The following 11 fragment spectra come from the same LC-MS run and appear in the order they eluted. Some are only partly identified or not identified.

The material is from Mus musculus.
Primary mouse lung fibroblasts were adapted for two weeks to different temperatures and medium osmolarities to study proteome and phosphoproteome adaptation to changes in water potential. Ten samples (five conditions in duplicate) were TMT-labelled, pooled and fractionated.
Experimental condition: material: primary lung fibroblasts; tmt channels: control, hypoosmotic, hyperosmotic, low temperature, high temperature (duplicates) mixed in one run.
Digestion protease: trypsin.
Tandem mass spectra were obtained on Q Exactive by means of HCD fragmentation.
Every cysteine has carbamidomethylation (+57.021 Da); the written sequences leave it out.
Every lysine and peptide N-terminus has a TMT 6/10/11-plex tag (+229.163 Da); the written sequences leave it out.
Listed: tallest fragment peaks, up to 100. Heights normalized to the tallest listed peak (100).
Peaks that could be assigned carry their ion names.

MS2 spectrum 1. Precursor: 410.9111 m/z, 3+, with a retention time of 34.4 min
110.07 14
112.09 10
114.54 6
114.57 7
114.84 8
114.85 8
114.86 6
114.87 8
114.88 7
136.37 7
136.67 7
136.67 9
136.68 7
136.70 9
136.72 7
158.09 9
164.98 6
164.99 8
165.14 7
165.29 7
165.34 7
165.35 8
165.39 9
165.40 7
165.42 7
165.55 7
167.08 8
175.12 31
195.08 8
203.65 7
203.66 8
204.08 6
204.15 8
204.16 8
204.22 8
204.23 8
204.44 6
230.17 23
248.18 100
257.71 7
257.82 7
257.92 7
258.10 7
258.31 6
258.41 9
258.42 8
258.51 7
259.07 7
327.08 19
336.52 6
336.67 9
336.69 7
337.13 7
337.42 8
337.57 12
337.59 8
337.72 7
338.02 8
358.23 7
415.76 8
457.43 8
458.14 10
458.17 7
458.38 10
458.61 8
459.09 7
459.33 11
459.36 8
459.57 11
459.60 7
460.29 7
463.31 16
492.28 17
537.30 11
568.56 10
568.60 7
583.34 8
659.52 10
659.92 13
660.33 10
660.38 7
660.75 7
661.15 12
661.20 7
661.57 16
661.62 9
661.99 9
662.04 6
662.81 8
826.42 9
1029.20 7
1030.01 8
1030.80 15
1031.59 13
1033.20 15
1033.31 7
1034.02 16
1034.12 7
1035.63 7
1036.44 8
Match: unknown

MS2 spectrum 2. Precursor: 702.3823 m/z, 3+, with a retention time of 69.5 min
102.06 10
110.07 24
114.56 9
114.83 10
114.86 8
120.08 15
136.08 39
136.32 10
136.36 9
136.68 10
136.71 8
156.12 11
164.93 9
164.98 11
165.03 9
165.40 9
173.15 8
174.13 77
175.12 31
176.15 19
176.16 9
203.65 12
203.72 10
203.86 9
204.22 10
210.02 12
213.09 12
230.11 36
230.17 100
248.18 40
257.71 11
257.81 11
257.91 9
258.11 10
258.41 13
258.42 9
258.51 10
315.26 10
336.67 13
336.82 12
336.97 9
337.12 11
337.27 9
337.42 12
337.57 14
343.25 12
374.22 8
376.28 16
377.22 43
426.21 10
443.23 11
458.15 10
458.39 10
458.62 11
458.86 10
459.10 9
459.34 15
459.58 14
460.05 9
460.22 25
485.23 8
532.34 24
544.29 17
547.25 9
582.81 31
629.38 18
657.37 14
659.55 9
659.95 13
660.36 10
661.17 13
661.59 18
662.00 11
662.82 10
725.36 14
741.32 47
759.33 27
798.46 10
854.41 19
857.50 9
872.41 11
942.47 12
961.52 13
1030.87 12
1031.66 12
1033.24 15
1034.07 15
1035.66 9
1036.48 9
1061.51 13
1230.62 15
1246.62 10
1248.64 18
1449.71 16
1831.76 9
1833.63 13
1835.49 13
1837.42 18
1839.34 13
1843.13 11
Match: none found

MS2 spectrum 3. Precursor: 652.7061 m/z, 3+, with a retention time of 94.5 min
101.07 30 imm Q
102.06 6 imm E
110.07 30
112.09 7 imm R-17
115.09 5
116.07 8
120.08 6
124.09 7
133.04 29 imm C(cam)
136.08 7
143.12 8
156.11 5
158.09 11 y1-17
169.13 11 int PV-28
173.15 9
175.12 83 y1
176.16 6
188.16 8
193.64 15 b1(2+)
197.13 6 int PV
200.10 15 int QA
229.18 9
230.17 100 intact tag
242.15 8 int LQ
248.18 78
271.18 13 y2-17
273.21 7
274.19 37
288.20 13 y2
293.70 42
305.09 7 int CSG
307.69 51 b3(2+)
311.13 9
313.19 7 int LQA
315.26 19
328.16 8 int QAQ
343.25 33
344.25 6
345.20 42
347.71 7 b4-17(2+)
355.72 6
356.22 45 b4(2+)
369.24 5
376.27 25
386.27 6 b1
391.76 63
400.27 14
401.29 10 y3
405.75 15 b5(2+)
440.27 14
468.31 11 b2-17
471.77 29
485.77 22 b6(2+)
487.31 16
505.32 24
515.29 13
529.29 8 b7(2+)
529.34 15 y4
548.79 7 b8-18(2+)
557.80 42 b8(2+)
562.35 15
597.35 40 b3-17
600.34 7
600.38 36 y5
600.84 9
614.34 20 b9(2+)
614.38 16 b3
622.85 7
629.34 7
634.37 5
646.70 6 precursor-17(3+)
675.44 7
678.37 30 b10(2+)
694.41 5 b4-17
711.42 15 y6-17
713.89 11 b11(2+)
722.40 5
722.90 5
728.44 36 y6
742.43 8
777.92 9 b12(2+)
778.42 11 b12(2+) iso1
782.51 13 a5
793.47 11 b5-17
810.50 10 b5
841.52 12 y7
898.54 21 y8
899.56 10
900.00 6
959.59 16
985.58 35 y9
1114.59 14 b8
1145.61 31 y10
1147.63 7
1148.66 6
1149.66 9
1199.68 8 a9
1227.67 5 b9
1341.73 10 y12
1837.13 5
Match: RVEPVCSGLQAQILR as its M+1 isotope
Certainty: 0.90
Modifications: only the fixed ones; Explained intensity: 58%

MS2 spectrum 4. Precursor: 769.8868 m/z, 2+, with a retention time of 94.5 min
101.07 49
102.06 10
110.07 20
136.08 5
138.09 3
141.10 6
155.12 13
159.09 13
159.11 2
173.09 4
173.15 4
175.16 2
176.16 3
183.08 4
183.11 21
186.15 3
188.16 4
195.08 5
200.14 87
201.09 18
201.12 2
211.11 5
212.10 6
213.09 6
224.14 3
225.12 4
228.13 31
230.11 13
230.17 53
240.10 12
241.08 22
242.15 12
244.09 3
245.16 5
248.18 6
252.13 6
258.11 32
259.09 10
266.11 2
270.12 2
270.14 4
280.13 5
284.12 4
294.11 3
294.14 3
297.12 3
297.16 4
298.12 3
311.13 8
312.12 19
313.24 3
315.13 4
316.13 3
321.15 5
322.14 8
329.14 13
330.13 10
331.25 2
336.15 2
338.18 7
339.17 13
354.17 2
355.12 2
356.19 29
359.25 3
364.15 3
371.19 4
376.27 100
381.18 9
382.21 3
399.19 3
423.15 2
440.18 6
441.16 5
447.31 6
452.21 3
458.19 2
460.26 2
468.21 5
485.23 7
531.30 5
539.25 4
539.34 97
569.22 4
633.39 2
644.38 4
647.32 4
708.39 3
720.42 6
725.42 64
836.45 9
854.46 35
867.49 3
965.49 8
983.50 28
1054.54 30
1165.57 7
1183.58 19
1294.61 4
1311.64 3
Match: no confident match

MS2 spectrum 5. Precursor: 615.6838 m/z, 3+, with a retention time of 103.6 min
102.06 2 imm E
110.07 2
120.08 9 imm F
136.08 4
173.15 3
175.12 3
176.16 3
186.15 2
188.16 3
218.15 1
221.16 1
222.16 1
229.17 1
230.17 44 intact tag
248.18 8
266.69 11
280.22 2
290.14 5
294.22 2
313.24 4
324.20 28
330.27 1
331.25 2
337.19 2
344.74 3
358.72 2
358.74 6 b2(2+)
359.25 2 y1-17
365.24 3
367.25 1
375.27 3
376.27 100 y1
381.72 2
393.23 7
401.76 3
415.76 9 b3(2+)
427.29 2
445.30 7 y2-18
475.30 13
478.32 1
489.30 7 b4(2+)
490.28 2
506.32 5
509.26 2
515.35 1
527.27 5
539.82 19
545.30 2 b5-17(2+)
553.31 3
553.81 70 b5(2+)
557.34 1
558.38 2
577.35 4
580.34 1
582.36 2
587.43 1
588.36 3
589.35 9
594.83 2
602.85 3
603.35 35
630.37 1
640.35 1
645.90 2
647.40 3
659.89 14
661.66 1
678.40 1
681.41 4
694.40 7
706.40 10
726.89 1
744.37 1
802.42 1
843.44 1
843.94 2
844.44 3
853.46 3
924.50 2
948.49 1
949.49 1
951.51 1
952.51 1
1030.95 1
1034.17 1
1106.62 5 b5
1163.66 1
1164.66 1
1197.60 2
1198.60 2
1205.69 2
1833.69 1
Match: EKNFEEFSK
Certainty: 0.30
Lower-ranked matches: none of these, probability 0.70

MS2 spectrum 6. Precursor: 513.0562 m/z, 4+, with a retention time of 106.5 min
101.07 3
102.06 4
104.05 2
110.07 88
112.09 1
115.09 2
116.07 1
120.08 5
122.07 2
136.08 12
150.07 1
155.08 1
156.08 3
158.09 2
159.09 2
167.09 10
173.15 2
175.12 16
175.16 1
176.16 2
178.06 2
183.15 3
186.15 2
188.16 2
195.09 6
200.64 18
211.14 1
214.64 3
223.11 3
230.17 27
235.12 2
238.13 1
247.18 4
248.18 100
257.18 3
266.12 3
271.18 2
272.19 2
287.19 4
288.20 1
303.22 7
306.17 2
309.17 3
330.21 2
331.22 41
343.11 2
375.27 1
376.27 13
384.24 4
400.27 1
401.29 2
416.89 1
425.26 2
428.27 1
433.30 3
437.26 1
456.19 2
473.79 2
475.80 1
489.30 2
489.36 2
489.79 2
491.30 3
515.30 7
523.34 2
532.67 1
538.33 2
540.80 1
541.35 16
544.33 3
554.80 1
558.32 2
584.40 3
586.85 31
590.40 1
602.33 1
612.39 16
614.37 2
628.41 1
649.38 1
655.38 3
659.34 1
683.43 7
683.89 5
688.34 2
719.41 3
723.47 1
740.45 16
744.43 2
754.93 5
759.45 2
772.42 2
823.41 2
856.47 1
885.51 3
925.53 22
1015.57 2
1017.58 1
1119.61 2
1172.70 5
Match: unknown

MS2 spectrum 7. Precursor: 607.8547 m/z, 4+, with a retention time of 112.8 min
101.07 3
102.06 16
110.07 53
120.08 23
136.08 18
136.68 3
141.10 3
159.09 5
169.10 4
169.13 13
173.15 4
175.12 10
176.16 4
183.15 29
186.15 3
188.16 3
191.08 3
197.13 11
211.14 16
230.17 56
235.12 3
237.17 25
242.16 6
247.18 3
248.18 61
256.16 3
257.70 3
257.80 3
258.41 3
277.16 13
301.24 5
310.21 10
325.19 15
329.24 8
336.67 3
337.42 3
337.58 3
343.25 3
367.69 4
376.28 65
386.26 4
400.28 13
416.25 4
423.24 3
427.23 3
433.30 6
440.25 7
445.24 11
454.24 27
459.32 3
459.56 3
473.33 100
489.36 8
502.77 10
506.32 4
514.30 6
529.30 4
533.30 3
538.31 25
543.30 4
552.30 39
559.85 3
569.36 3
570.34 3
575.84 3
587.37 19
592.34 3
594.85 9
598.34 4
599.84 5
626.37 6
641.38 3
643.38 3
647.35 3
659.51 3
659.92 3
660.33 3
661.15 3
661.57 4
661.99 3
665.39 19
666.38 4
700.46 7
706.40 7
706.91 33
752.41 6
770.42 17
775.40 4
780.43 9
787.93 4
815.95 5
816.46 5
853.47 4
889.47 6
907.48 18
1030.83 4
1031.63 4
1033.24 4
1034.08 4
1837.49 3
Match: unassigned

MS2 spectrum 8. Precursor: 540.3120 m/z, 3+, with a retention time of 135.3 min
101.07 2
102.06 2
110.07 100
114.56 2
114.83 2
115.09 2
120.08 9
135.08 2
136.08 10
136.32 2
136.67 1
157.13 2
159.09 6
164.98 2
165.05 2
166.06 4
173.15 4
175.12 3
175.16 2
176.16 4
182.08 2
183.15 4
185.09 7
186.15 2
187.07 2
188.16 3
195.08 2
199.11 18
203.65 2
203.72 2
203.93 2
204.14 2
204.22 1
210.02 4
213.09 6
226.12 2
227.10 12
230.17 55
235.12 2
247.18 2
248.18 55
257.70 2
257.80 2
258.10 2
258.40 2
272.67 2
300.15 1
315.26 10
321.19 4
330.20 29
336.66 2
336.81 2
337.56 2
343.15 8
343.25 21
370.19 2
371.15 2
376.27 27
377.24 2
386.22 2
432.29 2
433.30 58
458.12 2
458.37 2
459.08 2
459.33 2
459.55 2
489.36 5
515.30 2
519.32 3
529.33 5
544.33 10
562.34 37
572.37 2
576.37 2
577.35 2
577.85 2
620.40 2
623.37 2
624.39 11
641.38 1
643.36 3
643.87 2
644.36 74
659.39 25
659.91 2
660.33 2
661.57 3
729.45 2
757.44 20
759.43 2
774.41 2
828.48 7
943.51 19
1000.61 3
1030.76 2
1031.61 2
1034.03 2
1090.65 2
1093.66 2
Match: unknown

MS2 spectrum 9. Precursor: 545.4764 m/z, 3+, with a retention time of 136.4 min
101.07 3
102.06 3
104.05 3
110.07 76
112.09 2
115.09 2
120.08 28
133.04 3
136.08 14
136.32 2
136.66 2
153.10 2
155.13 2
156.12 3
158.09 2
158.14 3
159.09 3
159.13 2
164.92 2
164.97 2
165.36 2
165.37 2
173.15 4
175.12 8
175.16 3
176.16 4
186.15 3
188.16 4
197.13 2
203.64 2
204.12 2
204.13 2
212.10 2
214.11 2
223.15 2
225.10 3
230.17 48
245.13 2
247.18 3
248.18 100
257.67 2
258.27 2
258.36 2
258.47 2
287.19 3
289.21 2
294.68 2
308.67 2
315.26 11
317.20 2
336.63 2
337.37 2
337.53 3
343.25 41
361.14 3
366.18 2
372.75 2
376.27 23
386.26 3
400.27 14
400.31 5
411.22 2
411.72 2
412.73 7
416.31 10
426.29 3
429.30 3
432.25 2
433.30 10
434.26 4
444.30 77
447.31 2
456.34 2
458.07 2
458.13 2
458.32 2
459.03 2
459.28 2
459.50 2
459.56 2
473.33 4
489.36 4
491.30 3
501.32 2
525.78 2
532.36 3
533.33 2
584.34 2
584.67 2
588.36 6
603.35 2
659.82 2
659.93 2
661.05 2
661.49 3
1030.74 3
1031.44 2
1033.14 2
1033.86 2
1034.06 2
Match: unknown

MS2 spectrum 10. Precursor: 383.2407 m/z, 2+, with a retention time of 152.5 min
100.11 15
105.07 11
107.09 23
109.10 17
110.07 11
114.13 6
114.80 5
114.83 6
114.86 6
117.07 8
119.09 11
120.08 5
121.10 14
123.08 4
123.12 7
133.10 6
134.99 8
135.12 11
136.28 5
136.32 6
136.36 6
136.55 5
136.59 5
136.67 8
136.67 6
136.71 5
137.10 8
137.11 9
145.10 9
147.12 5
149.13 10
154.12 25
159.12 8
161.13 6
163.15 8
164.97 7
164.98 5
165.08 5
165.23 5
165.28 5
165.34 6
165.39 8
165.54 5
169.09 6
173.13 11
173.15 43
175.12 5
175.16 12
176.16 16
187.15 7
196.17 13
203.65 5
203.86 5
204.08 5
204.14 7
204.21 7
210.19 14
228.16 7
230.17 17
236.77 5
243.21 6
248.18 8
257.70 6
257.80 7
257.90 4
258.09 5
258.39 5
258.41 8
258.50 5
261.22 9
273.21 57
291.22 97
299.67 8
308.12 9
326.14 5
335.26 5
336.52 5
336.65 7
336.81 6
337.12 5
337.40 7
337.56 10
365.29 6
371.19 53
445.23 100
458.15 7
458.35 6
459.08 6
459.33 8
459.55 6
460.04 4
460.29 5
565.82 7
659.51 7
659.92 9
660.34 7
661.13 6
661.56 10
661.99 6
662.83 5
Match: unidentified

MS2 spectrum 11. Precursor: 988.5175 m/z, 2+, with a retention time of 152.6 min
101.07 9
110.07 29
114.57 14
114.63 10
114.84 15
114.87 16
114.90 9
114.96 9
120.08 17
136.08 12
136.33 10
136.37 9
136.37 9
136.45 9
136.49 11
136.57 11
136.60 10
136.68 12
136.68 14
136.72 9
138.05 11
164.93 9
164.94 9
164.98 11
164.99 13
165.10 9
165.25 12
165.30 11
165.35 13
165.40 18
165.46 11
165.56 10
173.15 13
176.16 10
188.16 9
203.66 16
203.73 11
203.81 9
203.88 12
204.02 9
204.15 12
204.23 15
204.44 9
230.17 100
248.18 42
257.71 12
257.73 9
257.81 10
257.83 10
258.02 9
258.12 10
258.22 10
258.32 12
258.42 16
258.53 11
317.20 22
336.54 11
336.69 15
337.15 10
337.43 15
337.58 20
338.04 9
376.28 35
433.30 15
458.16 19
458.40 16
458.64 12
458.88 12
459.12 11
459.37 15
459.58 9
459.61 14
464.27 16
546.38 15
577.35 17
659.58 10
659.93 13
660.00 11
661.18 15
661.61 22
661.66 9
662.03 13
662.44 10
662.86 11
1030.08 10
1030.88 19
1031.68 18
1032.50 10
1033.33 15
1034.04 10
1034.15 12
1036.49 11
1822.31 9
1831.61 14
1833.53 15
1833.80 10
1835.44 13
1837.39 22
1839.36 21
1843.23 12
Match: not identified